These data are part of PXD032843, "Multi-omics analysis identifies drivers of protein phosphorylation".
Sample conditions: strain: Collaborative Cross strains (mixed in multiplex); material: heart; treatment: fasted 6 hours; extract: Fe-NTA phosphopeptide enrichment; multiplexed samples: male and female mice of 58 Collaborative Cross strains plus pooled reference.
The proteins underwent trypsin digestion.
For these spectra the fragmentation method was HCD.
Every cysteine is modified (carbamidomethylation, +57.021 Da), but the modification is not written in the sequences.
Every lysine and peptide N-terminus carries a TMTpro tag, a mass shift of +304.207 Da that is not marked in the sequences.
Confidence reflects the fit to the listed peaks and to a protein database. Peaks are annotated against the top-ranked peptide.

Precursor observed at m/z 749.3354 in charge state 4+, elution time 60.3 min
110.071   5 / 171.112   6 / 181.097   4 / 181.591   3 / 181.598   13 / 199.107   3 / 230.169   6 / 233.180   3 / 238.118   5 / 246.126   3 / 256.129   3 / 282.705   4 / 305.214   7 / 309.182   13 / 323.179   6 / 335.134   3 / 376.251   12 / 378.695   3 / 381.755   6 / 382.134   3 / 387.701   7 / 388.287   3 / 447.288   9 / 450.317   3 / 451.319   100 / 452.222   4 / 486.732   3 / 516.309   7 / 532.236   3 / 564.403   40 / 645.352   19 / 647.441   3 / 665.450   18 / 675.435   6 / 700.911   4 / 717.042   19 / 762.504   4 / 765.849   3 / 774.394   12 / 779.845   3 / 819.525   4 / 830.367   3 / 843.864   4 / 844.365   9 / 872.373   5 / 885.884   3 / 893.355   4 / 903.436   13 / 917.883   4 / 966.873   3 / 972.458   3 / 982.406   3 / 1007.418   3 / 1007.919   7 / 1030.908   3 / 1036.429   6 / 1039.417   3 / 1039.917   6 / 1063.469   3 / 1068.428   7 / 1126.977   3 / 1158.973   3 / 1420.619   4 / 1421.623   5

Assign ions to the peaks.
immonium H at 110.07, int PT-CO at 171.11, int PT-H2O at 181.10, int PT at 199.11, int GPT-H2O at 238.12, int GPT at 256.13, y2 2+ at 282.71, intact tag at 305.21, b1 at 376.25, y4 2+ at 381.76, int EDH at 382.13, b2 at 447.29, y1 at 451.32, b3-H3PO4 at 516.31, y2 at 564.40, b4-H3PO4 at 645.35, y3-H2O at 647.44, y3 at 665.45, y4 at 762.50, b5-H3PO4 at 774.39, y5 at 819.53, b12-H3PO4 2+ at 843.86, b5 at 872.37, b6-H3PO4 at 903.44, b15-H3PO4 2+ at 1039.42, b15-H3PO4 2+ 13C at 1039.92, b7-H3PO4 at 1063.47, b10-H3PO4 at 1420.62, b10-H3PO4 13C at 1421.62

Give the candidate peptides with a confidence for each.
AAS[+79.9663]EEECLEDHEM[+15.9949]EDGPTLK
Match confidence: 0.99